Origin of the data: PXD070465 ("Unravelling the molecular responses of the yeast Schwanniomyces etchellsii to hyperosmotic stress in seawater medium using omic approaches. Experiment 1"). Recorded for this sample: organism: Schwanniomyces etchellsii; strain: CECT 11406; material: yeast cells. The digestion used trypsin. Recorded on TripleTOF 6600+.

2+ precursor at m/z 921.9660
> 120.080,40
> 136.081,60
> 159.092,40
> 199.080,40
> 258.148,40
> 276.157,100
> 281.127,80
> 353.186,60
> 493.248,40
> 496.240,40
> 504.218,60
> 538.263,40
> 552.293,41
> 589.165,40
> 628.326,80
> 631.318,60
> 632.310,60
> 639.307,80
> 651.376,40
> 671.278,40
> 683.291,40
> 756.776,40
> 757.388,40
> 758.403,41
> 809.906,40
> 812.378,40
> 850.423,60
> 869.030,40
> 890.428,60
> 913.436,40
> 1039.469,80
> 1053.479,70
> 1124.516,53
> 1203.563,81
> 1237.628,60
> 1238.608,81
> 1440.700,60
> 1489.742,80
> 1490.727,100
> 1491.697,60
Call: [Gln->pyro-Glu]-QIGAANTFDYKVYIEK, fairly confident
Elemental formula: C86H127N19O26 | Calculated mass: 1841.9200 Da | Error: -1.4 ppm | Explained intensity: 28% | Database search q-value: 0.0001 | Measured neutral mass: 1841.917 Da
Identified fragments: 120.080: Imm-F, 258.148: y2-H2O, 276.157: y2, 353.186: b4, 538.263: b6, 552.293: y4, 639.307: b7, 651.376: y5, 809.906: y14^2, 913.436: precursor-NH3^2, 1490.727: y12